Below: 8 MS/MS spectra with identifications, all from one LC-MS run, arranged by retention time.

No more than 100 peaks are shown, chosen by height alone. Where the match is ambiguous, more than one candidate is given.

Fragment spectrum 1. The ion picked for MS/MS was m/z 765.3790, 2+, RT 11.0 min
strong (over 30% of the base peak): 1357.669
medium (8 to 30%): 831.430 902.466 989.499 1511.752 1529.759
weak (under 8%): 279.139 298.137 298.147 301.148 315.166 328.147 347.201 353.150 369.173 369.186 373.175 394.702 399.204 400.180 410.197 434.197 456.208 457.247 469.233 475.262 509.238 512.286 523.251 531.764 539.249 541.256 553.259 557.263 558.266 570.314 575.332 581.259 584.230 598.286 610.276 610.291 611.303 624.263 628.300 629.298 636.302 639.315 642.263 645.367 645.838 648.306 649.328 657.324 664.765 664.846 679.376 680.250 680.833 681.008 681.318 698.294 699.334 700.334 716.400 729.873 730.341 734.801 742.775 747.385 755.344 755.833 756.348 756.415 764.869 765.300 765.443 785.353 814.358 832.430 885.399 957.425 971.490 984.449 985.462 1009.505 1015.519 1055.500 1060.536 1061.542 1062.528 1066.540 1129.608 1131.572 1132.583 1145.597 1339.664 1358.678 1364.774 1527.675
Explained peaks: 347.20 is y3, 475.26 is y4, 645.37 is y6, 716.40 is y7, 831.43 is y8, 902.47 is y9, 989.50 is y10, 1060.54 is y11, 1131.57 is y12, 1357.67 is y14, 541.26 is b6, 628.30 is b7, 699.33 is b8, 814.36 is b9, 885.40 is b10, 1055.50 is b12, 457.25 is y4-H2O, 971.49 is y10-H2O, 1339.66 is y14-H2O, 523.25 is b6-H2O, 610.28 is b7-H2O, 681.32 is b8-H2O, 1529.76 is prec, 298.14 is int. PEA, 301.15 is int. QTA, 328.15 is int. TPE, 456.21 is int. PEAAS, 700.33 is b8 13C, 832.43 is y8 13C, 1061.54 is y11 13C, 1132.58 is y12 13C, 1358.68 is y14 13C
Top hit: ATPEAASADAAVQTAR
How sure: 0.99
Mods: none; Monoisotopic mass: 1528.7481 Da; Intensity explained: 62%; Observed mass: 1528.743 Da

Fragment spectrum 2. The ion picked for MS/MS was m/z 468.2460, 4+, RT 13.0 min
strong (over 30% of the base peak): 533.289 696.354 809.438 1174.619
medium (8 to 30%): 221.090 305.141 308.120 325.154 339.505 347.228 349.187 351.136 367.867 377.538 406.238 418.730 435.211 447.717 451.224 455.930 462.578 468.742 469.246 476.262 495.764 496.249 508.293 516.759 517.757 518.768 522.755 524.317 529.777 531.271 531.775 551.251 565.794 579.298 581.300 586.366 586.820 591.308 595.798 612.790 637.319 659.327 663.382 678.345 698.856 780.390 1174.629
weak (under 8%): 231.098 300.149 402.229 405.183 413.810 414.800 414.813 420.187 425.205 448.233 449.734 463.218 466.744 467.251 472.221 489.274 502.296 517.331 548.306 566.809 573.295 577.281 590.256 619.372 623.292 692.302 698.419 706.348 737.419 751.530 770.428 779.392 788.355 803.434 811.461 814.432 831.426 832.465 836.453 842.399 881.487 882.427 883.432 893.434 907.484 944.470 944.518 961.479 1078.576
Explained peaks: 347.23 is y3, 476.26 is y4, 533.29 is y5, 696.35 is y6, 809.44 is y7, 489.27 is y9²⁺, 231.10 is b2, 779.39 is b6, 893.43 is b7, 531.27 is b9²⁺, 1174.62 is b10, 678.35 is y6-H2O, 522.76 is b9-NH3²⁺, 579.30 is b10-NH3²⁺, 463.22 is int. LYGE, 531.78 is b9²⁺ 13C
Top hit: TEKYEKNPALYGELSK
How sure: 0.99
Mods: none; Monoisotopic mass: 1868.9520 Da; Intensity explained: 38%; Observed mass: 1868.955 Da

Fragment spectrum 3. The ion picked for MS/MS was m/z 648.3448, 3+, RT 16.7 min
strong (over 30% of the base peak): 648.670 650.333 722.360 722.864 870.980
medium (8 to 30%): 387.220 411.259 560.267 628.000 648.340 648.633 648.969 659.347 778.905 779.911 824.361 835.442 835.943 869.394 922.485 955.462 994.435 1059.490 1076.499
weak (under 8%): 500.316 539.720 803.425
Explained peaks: 803.43 is y8, 650.33 is y12²⁺, 722.36 is y14²⁺, 778.91 is y15²⁺, 835.44 is y16²⁺, 870.98 is y17²⁺, 387.22 is b4, 500.32 is b5, 648.34 is prec³⁺, 648.67 is prec³⁺ 13C, 722.86 is y14²⁺ 13C, 835.94 is y16²⁺ 13C
Top hit: TTALLGSDRPQNSLPSASK
How sure: 0.90
Mods: none; Monoisotopic mass: 1942.0120 Da; Intensity explained: 63%; Observed mass: 1942.013 Da

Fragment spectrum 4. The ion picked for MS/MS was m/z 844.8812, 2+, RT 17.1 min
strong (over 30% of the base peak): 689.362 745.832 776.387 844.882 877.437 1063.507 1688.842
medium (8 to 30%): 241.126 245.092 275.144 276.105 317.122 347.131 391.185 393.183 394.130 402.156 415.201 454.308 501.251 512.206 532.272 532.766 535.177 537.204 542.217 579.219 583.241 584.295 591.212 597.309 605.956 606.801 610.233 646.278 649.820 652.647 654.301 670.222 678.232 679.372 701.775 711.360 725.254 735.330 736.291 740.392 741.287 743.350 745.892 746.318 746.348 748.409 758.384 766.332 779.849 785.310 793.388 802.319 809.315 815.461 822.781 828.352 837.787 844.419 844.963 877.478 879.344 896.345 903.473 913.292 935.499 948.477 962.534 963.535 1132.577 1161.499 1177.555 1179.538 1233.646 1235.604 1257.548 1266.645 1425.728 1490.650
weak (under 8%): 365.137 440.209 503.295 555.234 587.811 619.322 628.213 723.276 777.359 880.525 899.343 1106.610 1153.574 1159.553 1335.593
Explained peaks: 503.30 is y4, 689.36 is y6, 776.39 is y7, 877.44 is y8, 948.48 is y9, 1063.51 is y10, 1177.56 is y11, 512.21 is b4, 741.29 is b6, 758.38 is y7-H2O, 1159.55 is y11-H2O, 654.30 is y12-NH3²⁺, 735.33 is y13-H2O²⁺, 347.13 is b3-H2O, 723.28 is b6-H2O, 896.35 is b8-NH3, 844.88 is prec²⁺
Top hit: NSYFNDATSGETNIR
How sure: 0.99
Mods: none; Monoisotopic mass: 1687.7438 Da; Intensity explained: 35%; Observed mass: 1687.748 Da

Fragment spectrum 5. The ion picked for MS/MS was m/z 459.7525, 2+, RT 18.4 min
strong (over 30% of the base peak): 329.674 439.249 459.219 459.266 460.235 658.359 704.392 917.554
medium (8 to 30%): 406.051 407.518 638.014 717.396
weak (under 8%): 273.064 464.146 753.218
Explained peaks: 329.67 is y6²⁺, 658.36 is b6
Top hit: LFDPKGNK
How sure: 0.90
Mods: none; Monoisotopic mass: 917.4971 Da; Intensity explained: 15%; Observed mass: 917.490 Da

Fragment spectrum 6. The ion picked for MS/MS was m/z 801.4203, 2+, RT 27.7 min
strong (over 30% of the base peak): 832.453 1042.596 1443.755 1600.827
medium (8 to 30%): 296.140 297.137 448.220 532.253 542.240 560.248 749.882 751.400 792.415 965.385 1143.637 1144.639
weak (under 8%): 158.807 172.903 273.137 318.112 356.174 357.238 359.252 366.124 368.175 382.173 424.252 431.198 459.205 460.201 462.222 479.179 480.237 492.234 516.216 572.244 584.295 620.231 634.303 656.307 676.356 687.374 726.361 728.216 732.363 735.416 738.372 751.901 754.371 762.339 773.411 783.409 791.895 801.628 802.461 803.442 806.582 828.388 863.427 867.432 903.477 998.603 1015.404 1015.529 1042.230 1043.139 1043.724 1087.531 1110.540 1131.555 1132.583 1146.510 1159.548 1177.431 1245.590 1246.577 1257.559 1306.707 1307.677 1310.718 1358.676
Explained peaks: 735.42 is y7, 832.45 is y8, 1042.60 is y10, 1143.64 is y11, 1306.71 is y12, 1443.76 is y13, 296.14 is b3, 459.21 is b4, 560.25 is b5, 867.43 is b8, 1245.59 is b12, 542.24 is b5-H2O, 532.25 is a5, 792.42 is prec-H2O²⁺, 1144.64 is y11 13C
Top hit: TGHYTPLPSGFSPLK
How sure: 0.99
Mods: none; Monoisotopic mass: 1600.8249 Da; Intensity explained: 40%; Observed mass: 1600.826 Da

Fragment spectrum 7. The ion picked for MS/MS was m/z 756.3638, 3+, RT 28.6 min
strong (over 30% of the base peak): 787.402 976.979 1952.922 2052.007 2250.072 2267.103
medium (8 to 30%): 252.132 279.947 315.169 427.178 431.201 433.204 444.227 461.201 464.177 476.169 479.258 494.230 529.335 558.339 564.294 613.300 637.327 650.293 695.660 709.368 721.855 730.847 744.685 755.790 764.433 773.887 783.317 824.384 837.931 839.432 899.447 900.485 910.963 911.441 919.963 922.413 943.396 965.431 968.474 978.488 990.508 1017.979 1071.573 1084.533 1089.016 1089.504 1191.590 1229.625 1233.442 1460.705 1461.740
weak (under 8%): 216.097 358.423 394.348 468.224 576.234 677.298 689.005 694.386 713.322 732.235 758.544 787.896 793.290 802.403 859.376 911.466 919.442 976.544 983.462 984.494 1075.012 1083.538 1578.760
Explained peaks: 709.37 is y5, 824.38 is y6, 1460.71 is y12, 730.85 is y12²⁺, 787.40 is y13²⁺, 837.93 is y14²⁺, 919.44 is y15²⁺, 1952.92 is y16, 976.98 is y16²⁺, 2052.01 is y17, 1083.54 is y18²⁺, 216.10 is b2, 315.17 is b3, 922.41 is b8, 965.43 is y8-NH3, 721.86 is y12-H2O²⁺, 968.47 is y16-NH3²⁺, 1017.98 is y17-NH3²⁺, 1075.01 is y18-NH3²⁺, 576.23 is b5-NH3, 2267.10 is prec, 479.26 is int. DLLH
Top hit: TNVDYTIDLLHASDYRENK
How sure: 0.99
Mods: none; Monoisotopic mass: 2266.0866 Da; Intensity explained: 44%; Observed mass: 2266.070 Da

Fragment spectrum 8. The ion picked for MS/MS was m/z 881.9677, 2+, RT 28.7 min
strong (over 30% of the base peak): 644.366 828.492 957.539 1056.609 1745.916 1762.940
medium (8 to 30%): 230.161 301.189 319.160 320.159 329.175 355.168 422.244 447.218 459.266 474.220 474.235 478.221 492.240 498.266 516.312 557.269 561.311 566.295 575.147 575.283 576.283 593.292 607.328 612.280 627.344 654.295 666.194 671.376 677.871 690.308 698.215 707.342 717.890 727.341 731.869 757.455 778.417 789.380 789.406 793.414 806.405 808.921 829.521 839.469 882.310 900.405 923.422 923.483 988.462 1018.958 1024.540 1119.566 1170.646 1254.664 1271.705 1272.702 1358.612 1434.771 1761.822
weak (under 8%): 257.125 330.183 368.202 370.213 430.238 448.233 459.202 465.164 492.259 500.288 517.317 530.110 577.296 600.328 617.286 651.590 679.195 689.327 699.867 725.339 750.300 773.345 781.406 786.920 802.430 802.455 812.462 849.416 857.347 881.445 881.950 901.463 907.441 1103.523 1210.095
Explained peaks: 516.31 is y4, 644.37 is y5, 757.46 is y6, 828.49 is y7, 957.54 is y8, 1056.61 is y9, 1170.65 is y10, 1271.71 is y11, 1434.77 is y12, 717.89 is y12²⁺, 329.18 is b4, 492.24 is b5, 593.29 is b6, 707.34 is b7, 806.41 is b8, 1119.57 is b11, 627.34 is y5-NH3, 1254.66 is y11-NH3, 786.92 is y14-H2O²⁺, 474.24 is b5-H2O, 575.28 is b6-H2O, 689.33 is b7-H2O, 690.31 is b7-NH3, 789.38 is b8-NH3, 988.46 is b10-H2O, 301.19 is a4, 1762.94 is prec, 257.13 is int. QQ, 320.16 is int. GVY, 498.27 is int. LQQQ, 576.28 is b6-H2O 13C, 1272.70 is y11 13C
Top hit: TAGVYTNVEALQQQIK
How sure: 0.99
Mods: none; Monoisotopic mass: 1761.9261 Da; Intensity explained: 51%; Observed mass: 1761.921 Da

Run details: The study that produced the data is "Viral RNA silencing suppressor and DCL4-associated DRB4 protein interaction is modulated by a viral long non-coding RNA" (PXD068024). Taxonomy: Nicotiana benthamiana. The study searches for host protein partners of the beet necrotic yellow vein virus silencing suppressor p14 in Nicotiana benthamiana leaves. Partners were captured by anti-Flag immunoprecipitation of transiently expressed Flag-p14 (against untagged p14) and by TurboID proximity labelling of TurboID-EYFP-p14 (against TurboID-EYFP), three biological replicates per construct, followed by LC-MS/MS. The sample: material: leaf; treatment: TurboID-EYFP-p14 (bait); extract: streptavidin enrichment of biotinylated proteins; dose: 200 µM biotin; time: 40 h post-infiltration plus 6 h biotin; method: timsTOF Pro 2, DDA. For digestion, trypsin was used.